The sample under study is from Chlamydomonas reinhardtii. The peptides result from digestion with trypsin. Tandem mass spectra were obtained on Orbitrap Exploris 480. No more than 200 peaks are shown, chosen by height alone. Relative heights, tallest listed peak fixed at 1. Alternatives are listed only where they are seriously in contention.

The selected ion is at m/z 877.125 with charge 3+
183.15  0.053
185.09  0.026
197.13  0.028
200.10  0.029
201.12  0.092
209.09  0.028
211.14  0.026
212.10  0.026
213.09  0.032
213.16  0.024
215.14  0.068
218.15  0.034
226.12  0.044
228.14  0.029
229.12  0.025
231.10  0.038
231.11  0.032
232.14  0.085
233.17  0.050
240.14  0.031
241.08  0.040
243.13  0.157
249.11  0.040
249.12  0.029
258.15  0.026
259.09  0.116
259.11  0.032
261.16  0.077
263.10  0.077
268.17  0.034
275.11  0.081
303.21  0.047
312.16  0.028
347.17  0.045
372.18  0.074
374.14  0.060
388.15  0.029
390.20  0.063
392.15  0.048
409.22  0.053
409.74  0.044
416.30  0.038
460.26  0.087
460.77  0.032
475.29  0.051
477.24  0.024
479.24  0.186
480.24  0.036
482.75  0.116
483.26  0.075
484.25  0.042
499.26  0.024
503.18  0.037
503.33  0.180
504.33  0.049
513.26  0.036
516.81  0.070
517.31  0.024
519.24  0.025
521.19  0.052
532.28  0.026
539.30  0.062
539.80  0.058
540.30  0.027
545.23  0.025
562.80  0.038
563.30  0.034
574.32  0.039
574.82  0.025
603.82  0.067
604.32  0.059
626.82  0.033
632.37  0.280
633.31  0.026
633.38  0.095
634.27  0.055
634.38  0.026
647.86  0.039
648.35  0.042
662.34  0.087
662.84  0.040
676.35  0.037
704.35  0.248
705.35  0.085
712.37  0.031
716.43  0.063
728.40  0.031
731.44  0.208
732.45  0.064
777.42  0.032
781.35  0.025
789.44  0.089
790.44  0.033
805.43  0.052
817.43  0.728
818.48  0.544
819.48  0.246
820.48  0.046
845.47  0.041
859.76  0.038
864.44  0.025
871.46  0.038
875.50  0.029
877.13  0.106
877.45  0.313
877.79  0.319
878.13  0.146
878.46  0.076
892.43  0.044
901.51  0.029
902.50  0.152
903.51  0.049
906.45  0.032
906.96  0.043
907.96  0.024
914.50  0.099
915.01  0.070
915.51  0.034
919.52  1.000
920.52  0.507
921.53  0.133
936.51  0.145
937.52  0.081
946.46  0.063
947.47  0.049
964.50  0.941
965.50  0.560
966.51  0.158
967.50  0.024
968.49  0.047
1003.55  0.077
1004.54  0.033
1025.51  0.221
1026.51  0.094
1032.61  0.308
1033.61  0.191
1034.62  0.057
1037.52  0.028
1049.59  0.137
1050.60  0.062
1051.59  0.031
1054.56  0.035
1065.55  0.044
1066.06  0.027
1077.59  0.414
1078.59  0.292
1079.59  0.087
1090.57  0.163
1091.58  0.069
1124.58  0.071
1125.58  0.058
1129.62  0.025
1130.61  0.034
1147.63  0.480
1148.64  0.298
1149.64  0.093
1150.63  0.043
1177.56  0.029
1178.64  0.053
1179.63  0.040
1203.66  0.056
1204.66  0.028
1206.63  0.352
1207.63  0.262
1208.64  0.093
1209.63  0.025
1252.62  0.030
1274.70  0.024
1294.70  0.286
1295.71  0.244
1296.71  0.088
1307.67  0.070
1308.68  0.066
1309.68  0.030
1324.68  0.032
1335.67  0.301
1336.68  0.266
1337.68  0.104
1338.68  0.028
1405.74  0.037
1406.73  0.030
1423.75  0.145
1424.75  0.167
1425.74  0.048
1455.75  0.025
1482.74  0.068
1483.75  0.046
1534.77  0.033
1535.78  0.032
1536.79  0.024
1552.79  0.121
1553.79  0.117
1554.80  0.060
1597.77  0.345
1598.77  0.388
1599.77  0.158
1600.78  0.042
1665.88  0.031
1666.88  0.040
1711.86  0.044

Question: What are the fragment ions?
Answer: 197.13: internal IT-H2O; 201.12: internal SL; 209.09: b2; 212.10: internal PGG; 215.14: internal IT; 226.12: internal PGA; 229.12: internal DI; 231.10: internal EE-CO; 231.11: b5-H2O^2; 233.17: internal LF-CO; 241.08: internal EE-H2O; 243.13: internal LE; 259.09: internal EE; 261.16: internal LF; 263.10: internal FD; 303.21: y2; 372.18: internal LEE; 374.14: internal EFD-H2O; 390.20: internal FLE; 392.15: internal EFD; 409.22: b9^2; 409.74: y7^2; 416.30: y3; 460.26: y8^2; 460.77: y8^2+i; 477.24: internal FDIT; 479.24: b5; 480.24: b5+i; 482.75: b10^2; 483.26: b10^2+i; 503.33: y4; 504.33: y4+i; 516.81: y9^2; 517.31: y9^2+i; 519.24: internal FLEE; 521.19: internal EEFD; 539.30: b11^2; 539.80: b11^2+i; 540.30: b11^2+2i; 574.32: y10^2; 574.82: y10^2+i; 603.82: b12^2; 604.32: b12^2+i; 632.37: y5; 633.31: b7; 633.38: y5+i; 634.38: y5+2i; 647.86: y11^2; 648.35: y11^2+i; 676.35: a8; 704.35: b8; 705.35: b8+i; 712.37: y12^2; 731.44: y6; 732.45: y6+i; 789.44: a9; 790.44: a9+i; 817.43: b9; 818.48: y7; 819.48: y7+i; 820.48: y7+2i; 871.46: p-NH3^3; 877.13: p^3; 901.51: y8-H2O; 902.50: y8-NH3; 903.51: y8-NH3+i; 906.45: b17^2; 906.96: b17^2+i; 919.52: y8; 920.52: y8+i; 921.53: y8+2i; 936.51: a10; 964.50: b10; 965.50: b10+i; 966.51: b10+2i; 1032.61: y9; 1033.61: y9+i; 1034.62: y9+2i; 1049.59: a11; 1050.60: a11+i; 1077.59: b11; 1078.59: b11+i; 1079.59: b11+2i; 1129.62: y10-H2O; 1130.61: y10-NH3; 1147.63: y10; 1148.64: y10+i; 1149.64: y10+2i; 1178.64: a12; 1179.63: a12+i; 1206.63: b12; 1207.63: b12+i; 1208.64: b12+2i; 1294.70: y11; 1295.71: y11+i; 1296.71: y11+2i; 1307.67: a13; 1308.68: a13+i; 1309.68: a13+2i; 1335.67: b13; 1336.68: b13+i; 1337.68: b13+2i; 1338.68: b13+3i; 1405.74: y12-H2O; 1406.73: y12-H2O+i; 1423.75: y12; 1424.75: y12+i; 1425.74: y12+2i; 1482.74: b14; 1483.75: b14+i; 1534.77: y13-H2O; 1535.78: y13-H2O+i; 1536.79: y13-H2O+2i; 1552.79: y13; 1553.79: y13+i; 1554.80: y13+2i; 1597.77: b15; 1598.77: b15+i; 1599.77: b15+2i; 1600.78: b15+3i; 1665.88: y14; 1666.88: y14+i

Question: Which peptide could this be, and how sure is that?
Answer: [-17.0265]-QPGGRPGALFLEEFDITSVESLKR
ID confidence: near certain
Also possible: none in contention

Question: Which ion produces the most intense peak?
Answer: The peak at m/z 919.52 belongs to y8, i.e. the last 8 residues (TSVESLKR), charge 1+.

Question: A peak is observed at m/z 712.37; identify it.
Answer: The annotation at m/z 712.37 is y12^2, which stands for the last 12 residues (EFDITSVESLKR), charge 2+.